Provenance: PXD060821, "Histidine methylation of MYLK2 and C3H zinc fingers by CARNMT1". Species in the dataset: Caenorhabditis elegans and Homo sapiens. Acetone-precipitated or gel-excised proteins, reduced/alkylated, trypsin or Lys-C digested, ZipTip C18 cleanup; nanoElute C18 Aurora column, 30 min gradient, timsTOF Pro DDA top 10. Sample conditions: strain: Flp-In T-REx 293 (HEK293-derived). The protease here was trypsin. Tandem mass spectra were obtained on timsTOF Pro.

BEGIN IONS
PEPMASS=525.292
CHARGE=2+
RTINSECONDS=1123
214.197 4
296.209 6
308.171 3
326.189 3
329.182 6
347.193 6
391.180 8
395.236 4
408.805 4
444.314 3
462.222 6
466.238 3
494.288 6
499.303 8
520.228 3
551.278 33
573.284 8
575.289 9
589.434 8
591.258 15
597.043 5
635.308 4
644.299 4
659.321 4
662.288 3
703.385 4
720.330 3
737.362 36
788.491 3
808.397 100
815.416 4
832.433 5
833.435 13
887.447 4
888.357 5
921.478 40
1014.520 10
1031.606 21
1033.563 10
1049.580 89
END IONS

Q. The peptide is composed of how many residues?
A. It has 9 residues.

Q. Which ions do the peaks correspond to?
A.
| m/z | ion |
|---|---|
| 347.19 | y3 |
| 551.28 | y5 |
| 737.36 | y6 |
| 808.40 | y7 |
| 921.48 | y8 |
| 499.30 | b4 |
| 703.39 | b6 |
| 832.43 | b7 |
| 329.18 | y3-H2O |
| 720.33 | y6-NH3 |
| 815.42 | b7-NH3 |
| 1049.58 | precursor |

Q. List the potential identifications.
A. KLAWGFEAK 99%

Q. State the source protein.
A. Protein FAM204A (FAM204A, Q9H8W3, Homo sapiens), residues 213 to 221.

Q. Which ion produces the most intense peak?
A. The ion y7 accounts for m/z 808.397: the last 7 residues (AWGFEAK), charge 1+.